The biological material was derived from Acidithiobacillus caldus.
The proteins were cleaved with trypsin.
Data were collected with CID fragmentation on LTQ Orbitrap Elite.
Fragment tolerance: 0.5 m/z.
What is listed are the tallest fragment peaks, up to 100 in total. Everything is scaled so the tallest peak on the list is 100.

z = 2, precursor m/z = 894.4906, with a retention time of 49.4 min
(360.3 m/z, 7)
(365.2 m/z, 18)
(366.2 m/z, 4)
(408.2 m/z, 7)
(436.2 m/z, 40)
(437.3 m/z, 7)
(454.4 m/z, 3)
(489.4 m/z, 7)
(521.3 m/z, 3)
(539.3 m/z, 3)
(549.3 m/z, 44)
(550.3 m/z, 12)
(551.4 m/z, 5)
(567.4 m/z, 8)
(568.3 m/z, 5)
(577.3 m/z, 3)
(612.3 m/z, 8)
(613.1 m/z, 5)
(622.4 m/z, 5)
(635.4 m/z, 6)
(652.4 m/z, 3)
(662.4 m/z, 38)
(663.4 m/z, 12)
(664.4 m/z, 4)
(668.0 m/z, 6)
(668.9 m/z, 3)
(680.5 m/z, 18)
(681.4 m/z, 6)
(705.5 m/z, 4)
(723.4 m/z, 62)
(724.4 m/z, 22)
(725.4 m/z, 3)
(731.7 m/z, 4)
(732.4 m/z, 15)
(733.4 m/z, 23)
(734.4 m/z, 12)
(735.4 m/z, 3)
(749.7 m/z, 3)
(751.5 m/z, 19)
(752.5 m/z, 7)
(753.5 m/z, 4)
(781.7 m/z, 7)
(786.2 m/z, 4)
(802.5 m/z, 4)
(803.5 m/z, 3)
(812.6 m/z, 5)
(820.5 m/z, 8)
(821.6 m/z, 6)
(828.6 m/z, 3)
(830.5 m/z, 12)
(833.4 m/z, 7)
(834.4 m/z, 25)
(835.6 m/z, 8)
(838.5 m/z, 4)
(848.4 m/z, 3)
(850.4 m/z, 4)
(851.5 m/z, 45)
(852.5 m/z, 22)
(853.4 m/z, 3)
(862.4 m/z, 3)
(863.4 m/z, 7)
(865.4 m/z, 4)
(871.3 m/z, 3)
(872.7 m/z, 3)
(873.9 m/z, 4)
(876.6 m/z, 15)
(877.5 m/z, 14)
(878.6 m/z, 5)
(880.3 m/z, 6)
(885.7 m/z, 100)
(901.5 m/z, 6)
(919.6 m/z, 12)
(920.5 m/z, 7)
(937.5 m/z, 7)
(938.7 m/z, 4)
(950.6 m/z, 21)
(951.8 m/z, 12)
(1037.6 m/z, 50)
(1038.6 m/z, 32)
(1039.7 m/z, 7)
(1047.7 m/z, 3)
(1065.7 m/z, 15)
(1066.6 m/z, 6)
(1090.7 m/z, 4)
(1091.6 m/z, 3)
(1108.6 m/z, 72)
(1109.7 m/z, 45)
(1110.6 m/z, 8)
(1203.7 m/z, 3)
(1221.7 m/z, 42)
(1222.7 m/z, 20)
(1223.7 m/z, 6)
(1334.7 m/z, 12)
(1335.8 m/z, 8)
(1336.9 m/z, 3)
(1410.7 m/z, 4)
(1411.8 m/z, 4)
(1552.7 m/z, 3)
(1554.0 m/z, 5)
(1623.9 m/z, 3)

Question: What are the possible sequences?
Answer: EPVGALIASVQPHEAAAK (confident)

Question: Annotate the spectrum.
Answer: 360.3 = y4 | 489.4 = y5 | 723.4 = y7 | 851.5 = y8 | 950.6 = y9 | 1037.6 = y10 | 1108.6 = y11 | 1221.7 = y12 | 1334.7 = y13 | 668.0 = y13^2+ | 732.4 = y15^2+ | 454.4 = b5 | 567.4 = b6 | 680.5 = b7 | 751.5 = b8 | 838.5 = b9 | 937.5 = b10 | 1065.7 = b11 | 833.4 = y8-H2O | 834.4 = y8-NH3 | 1203.7 = y12-H2O | 365.2 = b4-H2O | 436.2 = b5-H2O | 549.3 = b6-H2O | 662.4 = b7-H2O | 733.4 = b8-H2O | 820.5 = b9-H2O | 919.6 = b10-H2O | 1047.7 = b11-H2O | 1410.7 = b14-H2O | 1623.9 = b17-H2O | 539.3 = a6 | 652.4 = a7 | 885.7 = p-H2O^2+ | 366.2 = b4-H2O isotope | 437.3 = b5-H2O isotope | 550.3 = b6-H2O isotope | 663.4 = b7-H2O isotope | 681.4 = b7 isotope | 724.4 = y7 isotope | 734.4 = b8-H2O isotope | 752.5 = b8 isotope | 835.6 = y8-NH3 isotope | 852.5 = y8 isotope | 920.5 = b10-H2O isotope | 1038.6 = y10 isotope | 1066.6 = b11 isotope | 1109.7 = y11 isotope | 1222.7 = y12 isotope | 1335.8 = y13 isotope

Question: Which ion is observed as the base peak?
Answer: Ion: p-H2O^2+. m/z: 885.7. Corresponds to the whole peptide after loss of water.

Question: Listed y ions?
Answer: y4, y5, y7, y8, y9, y10, y11, y12, y13 and y15.

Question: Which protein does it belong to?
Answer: Probable periplasmic serine endoprotease DegP-like (BAE27_11610, A0A1E7YVL6), residues 316 to 333.

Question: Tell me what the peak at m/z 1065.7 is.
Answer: Assignment for m/z 1065.7: b11, i.e. the first 11 residues (EPVGALIASVQ), charge 1+.